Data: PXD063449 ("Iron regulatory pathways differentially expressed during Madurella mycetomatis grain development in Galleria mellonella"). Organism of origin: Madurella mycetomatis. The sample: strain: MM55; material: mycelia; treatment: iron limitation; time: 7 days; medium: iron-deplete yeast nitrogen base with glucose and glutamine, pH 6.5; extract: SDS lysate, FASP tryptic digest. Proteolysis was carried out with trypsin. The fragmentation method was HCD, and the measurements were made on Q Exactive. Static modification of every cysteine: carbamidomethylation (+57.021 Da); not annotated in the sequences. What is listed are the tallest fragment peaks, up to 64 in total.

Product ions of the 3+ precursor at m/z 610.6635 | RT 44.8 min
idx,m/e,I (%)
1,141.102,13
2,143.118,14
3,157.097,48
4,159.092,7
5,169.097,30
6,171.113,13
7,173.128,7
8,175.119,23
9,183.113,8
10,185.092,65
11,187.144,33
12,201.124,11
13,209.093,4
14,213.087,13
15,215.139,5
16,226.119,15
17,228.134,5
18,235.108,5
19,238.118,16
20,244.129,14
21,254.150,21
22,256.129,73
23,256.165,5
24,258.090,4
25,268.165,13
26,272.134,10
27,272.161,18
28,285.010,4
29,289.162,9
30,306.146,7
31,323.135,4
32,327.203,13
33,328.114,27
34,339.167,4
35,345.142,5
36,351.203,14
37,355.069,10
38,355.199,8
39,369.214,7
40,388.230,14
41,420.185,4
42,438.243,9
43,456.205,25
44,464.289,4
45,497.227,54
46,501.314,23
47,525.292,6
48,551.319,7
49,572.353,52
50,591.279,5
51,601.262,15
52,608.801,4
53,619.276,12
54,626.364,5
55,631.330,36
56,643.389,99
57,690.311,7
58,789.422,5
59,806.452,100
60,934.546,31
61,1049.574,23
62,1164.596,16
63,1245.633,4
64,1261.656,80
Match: SPAVTIPDDKYAALVNR (0.99)
Chemical formula: C81H132N22O26
Precursor mass error: +0.2 ppm
Share of listed intensity explained: 84%
Bonds covered: 14 of 16
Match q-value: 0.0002
Species: Madurella mycetomatis
Measured neutral mass: 1828.969 Da
Residues whose order the peaks leave open: S1-P2, T5-I6
Peak annotations: 141.10 [int PA-CO], 143.12 [int AV-CO], 157.10 [a2], 169.10 [int PA], 171.11 [int AV], 173.13 [int VT-CO], 175.12 [y1], 183.11 [int VT-H2O], 185.09 [b2], 187.14 [int TI-CO], 201.12 [int VT], 213.09 [int PD], 215.14 [int TI], 228.13 [a3], 235.11 [int YA], 238.12 [b3-H2O], 244.13 [int DK], 254.15 [int AVT-H2O], 256.13 [b3], 256.17 [int AAL], 268.17 [int PAV], 272.13 [y2-NH3], 272.16 [int AVT], 289.16 [y2], 306.15 [int YAA], 327.20 [a4], 328.11 [int PDD], 355.20 [b4], 369.21 [int PAVT], 388.23 [y3], 501.31 [y4], 525.29 [y9 2+], 551.32 [b6-H2O], 572.35 [y5], 619.28 [int PDDKY], 626.36 [y6-NH3], 631.33 [y11 2+], 643.39 [y6], 690.31 [int PDDKYA], 789.42 [y7-NH3], 806.45 [y7], 934.55 [y8], 1049.57 [y9], 1164.60 [y10], 1261.66 [y11]